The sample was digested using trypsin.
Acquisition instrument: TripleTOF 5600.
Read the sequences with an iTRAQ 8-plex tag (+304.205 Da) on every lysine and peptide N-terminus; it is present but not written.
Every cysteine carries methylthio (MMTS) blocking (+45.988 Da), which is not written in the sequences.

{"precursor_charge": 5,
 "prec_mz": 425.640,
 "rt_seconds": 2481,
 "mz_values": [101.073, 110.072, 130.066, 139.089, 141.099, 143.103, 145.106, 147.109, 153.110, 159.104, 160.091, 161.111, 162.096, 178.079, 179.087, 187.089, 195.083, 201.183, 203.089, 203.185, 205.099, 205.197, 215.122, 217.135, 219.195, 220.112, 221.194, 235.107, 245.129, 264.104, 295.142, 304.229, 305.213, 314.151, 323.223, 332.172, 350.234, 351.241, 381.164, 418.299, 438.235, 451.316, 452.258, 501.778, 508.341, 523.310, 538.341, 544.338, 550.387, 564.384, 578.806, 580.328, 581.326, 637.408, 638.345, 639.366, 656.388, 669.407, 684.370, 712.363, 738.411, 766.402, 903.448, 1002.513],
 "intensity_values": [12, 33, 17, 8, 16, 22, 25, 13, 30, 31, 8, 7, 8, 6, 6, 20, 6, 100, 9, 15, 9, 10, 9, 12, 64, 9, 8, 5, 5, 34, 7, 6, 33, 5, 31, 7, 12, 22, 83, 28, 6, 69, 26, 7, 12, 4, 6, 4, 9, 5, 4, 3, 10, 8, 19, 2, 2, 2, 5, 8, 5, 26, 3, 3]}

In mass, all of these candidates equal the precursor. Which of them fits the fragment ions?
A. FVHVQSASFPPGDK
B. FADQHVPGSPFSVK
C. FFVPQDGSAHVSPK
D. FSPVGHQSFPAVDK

B, sequence FADQHVPGSPFSVK. Compare the matched b and y ions: 2 for A, 10 for B, 1 for C and 1 for D.

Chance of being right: 99%
Peaks accounted for: y1 (451.316), imm H (110.072), whole tag (305.213), b4 (766.402), b3 (638.345), y2 (550.387), y3 (637.408), b6^2 (501.778), a4 (738.411), b2 (523.310), b8^2 (578.806), b6 (1002.513), b5 (903.448)